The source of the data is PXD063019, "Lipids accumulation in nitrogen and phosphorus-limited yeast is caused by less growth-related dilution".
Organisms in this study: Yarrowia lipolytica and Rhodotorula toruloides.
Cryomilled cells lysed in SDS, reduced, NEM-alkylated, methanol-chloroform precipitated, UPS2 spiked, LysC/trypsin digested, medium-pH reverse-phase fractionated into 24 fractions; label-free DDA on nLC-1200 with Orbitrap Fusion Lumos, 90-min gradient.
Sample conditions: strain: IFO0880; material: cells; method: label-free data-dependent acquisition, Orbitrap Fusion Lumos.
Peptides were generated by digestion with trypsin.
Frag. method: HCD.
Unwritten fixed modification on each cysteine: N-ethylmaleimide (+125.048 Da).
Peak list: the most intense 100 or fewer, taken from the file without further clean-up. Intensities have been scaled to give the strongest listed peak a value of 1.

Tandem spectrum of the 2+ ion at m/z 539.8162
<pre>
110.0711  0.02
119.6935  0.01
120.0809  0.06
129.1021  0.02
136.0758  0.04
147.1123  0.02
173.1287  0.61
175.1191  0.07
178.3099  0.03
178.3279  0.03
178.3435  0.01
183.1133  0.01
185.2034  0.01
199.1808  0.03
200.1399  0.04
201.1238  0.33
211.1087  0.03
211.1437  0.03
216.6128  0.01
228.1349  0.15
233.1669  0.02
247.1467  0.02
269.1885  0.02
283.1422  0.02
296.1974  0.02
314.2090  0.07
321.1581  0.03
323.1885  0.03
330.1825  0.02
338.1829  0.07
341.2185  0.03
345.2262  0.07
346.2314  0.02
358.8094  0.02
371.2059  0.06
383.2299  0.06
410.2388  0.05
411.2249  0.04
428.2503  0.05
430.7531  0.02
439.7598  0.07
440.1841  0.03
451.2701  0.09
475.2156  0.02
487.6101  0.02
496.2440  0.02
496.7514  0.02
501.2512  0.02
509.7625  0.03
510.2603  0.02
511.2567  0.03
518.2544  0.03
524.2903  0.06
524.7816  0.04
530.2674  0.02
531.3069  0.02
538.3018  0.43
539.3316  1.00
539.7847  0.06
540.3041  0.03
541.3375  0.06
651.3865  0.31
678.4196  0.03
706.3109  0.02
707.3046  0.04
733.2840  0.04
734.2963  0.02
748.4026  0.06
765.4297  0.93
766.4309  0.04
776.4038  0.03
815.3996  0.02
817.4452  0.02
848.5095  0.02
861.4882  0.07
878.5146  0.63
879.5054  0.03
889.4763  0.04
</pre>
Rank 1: SLINLSIYR
Match probability: 0.50
Next best: SLLNLSIYR (confidence 0.50)
The I/L forms fit the peaks equally well.
Measured neutral mass: 1077.618 Da
Peak labels (best match):
m/z 765.4297: y6
m/z 878.5146: y7
m/z 173.1287: a2
m/z 201.1238: b2
m/z 651.3865: y5
m/z 228.1349: internal IN
m/z 451.2701: y3
m/z 861.4882: y7-NH3
m/z 175.1191: y1
m/z 314.2090: b3
m/z 338.1829: y2
m/z 439.7598: y7^2
m/z 748.4026: y6-NH3
m/z 428.2503: b4
m/z 410.2388: b4-H2O
m/z 411.2249: b4-NH3
m/z 766.4309: y6 iso1
m/z 136.0758: Imm-Y
m/z 200.1399: internal IN-CO
m/z 341.2185: internal LIN
m/z 321.1581: y2-NH3
m/z 296.1974: b3-H2O
m/z 531.3069: p-NH3^2
m/z 430.7531: y7-H2O^2
m/z 183.1133: b2-H2O